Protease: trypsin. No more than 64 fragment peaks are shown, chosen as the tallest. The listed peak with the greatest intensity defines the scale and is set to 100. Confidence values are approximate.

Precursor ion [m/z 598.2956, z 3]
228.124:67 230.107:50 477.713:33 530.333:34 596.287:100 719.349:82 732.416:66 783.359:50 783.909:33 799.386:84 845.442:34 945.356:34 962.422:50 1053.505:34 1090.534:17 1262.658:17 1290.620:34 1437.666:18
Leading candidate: GAVQFVTQYQHSSGQR
Match probability: 0.90
Mods: none | Chemical formula: C77H117N25O25 | Share of listed intensity explained: 52% | Bond coverage: 7 of 15 | Precursor neutral mass: 1791.865 Da | Residues whose order the peaks leave open: G1-V3, Q10-R16
Assigned peaks:
228.124 67 unknown
230.107 50 unknown
477.713 33 unknown
530.333 34 unknown
596.287 100 y10^2
719.349 82 y12^2
732.416 66 unknown
783.359 50 y13^2
783.909 33 unknown
799.386 84 y7
845.442 34 unknown
945.356 34 unknown
962.422 50 y8
1053.505 34 unknown
1090.534 17 y9
1262.658 17 unknown
1290.620 34 y11
1437.666 18 y12